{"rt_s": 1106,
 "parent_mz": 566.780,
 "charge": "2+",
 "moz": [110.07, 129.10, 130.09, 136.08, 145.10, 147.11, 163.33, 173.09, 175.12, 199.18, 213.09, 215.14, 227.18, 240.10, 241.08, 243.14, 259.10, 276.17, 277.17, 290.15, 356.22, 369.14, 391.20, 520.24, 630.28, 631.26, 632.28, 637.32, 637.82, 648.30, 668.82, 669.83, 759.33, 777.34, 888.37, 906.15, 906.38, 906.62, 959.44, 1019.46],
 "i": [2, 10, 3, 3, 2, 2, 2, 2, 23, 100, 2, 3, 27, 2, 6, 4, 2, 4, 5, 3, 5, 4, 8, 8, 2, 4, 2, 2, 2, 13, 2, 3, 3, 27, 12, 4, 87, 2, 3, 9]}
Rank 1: LIEEQETDR
Chance of being right: 0.99
Mods: none
Formula: C46H77N13O20
Share of listed intensity explained: 84%
Bonds covered: 8 of 8
Protein match: Photosynthetic NDH subunit of lumenal location 5, chloroplastic (PNSL5, Q9ASS6)
Residues: 230-238
Stretches of unproven order: none
Ion assignments: 175.12 [y1], 199.18 [a2], 215.14 [IE-CO internal], 227.18 [b2], 241.08 [EE-H2O internal], 243.14 [IE internal], 259.10 [EE internal], 290.15 [y2], 356.22 [b3], 391.20 [y3], 520.24 [y4], 631.26 [y5-NH3], 648.30 [y5], 759.33 [y6-H2O], 777.34 [y6], 888.37 [y7-H2O], 906.38 [y7], 1019.46 [y8]

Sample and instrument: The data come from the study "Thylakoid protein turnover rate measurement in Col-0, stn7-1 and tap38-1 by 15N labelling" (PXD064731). Sample species: Arabidopsis thaliana. The sample: strain: Col-0; genotype: wild type; treatment: 15N metabolic labelling. The proteins had been digested by trypsin. Acquired on Orbitrap Exploris 240 with HCD.